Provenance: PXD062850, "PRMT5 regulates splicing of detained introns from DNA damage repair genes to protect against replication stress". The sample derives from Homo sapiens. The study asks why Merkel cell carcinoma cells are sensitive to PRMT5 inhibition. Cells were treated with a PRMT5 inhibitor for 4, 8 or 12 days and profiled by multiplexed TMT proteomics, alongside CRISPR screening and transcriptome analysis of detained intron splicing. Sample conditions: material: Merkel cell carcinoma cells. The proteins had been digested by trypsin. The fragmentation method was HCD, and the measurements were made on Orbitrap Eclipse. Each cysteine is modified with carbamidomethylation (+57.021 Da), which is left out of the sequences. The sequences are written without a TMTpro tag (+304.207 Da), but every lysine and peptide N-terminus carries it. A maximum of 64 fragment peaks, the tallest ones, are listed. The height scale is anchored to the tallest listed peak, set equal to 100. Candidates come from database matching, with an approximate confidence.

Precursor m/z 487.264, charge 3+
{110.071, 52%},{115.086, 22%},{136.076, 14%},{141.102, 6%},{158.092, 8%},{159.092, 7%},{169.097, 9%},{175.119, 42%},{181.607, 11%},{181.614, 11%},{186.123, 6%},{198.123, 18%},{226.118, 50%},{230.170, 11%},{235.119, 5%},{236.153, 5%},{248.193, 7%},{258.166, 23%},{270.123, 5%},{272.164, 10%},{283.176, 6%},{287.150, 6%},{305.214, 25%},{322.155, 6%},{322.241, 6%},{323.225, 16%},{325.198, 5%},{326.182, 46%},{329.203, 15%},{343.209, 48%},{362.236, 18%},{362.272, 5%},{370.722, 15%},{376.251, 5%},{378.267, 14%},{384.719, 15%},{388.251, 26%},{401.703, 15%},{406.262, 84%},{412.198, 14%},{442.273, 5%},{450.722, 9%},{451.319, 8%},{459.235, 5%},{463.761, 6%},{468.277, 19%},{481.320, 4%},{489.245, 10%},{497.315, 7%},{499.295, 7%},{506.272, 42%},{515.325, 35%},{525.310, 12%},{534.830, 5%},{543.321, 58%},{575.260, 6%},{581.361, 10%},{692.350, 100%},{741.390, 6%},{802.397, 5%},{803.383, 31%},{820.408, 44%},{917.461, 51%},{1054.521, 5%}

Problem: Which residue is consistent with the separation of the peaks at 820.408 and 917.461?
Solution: Spacing 97.053 -> proline (P), residue mass 97.053.

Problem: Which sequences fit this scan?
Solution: THPQWYPAR
Confidence in the match: near certain, 99%

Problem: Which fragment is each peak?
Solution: {"175.119": "y1", "343.209": "y3", "506.272": "y4", "692.350": "y5", "820.408": "y6", "917.461": "y7", "459.235": "y7^2+", "1054.521": "y8", "406.262": "b1", "543.321": "b2", "272.164": "b2^2+", "384.719": "b4^2+", "158.092": "y1-NH3", "325.198": "y3-H2O", "326.182": "y3-NH3", "489.245": "y4-NH3", "803.383": "y6-NH3", "450.722": "y7-NH3^2+", "525.310": "b2-H2O", "378.267": "a1", "515.325": "a2", "141.102": "internal-PA-CO", "169.097": "internal-PA", "198.123": "internal-PQ-CO", "226.118": "internal-PQ", "235.119": "internal-HP", "412.198": "internal-PQW", "575.260": "internal-PQWY", "110.071": "imm(H)", "136.076": "imm(Y)", "159.092": "imm(W)", "305.214": "whole tag"}

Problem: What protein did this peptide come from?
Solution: Very-long-chain enoyl-CoA reductase (TECR, Q9NZ01), residues 39 to 47.

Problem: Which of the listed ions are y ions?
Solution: y1, y3, y4, y5, y6, y7 and y8.